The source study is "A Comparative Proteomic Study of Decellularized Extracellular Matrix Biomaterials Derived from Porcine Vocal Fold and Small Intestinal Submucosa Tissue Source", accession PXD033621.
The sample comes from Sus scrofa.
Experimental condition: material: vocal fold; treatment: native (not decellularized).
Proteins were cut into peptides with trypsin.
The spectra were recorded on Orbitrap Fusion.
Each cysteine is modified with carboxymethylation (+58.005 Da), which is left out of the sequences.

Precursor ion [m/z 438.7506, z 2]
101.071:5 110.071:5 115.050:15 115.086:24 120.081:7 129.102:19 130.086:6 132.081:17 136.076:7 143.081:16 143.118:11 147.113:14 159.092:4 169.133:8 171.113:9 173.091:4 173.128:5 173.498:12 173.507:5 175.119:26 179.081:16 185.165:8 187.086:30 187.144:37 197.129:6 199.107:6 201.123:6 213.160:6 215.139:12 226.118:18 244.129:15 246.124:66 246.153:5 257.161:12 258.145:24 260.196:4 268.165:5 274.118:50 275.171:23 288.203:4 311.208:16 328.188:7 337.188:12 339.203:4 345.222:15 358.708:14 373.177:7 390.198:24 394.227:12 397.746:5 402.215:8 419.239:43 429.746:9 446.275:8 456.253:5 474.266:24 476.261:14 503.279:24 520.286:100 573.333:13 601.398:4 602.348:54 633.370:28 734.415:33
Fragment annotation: 115.09 -> a2, 120.08 -> Imm-F, 143.08 -> b2, 175.12 -> y1, 226.12 -> b3-H2O, 244.13 -> b3, 339.20 -> b4-H2O, 358.71 -> y6-H2O++, 394.23 -> y7-H2O++, 402.22 -> y3-NH3, 419.24 -> y3, 429.75 -> precursor-H2O++, 520.29 -> y4, 633.37 -> y5, 734.42 -> y6
Candidates, best first:
1) AATITPFR (99%)
Modifications: none
Monoisotopic mass: 875.4865 Da
Mass error: +0.2 ppm
Share of listed intensity explained: 34%
Bond coverage: 5 of 7
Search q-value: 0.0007
Measured neutral mass: 875.487 Da